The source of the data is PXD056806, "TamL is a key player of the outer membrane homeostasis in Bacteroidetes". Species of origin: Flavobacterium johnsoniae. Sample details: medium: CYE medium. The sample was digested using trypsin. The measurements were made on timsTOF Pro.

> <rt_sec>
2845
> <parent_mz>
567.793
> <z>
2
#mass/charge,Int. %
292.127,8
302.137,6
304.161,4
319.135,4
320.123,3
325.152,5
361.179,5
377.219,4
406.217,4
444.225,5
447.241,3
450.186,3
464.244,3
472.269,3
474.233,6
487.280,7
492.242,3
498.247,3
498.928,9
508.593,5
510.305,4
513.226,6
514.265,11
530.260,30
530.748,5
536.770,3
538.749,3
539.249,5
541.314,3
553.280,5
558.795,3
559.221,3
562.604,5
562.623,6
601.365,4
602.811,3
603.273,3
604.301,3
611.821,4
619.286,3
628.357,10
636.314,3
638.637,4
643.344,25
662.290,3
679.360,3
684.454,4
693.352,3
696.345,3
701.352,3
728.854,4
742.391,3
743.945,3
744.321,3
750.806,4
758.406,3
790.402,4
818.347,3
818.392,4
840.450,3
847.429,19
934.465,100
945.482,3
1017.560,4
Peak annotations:
  304.16 y2 +ER
  530.26 y4 +PE
  643.34 y5 +L
  790.40 y6 +F
  847.43 y7 +G
  934.47 y8 +S
  492.24 b5
  513.23 y4-NH3
  474.23 b5-H2O
  558.80 prec-H2O++
  292.13 int(SGF)
Candidate: TVSGFLPEER
How sure: confident
Not ruled out: none found
Modified residues: none
Molecular formula: C50H79N13O17
Share of listed intensity explained: 49%
Backbone bonds with an ion: 6 of 9
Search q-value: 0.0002
Protein match: Exodeoxyribonuclease-3 (SAMN05444388_10824, A0A1M5R792)
Residues: 166-175
Residues whose order the peaks leave open: T1-V2, P7-E8, E9-R10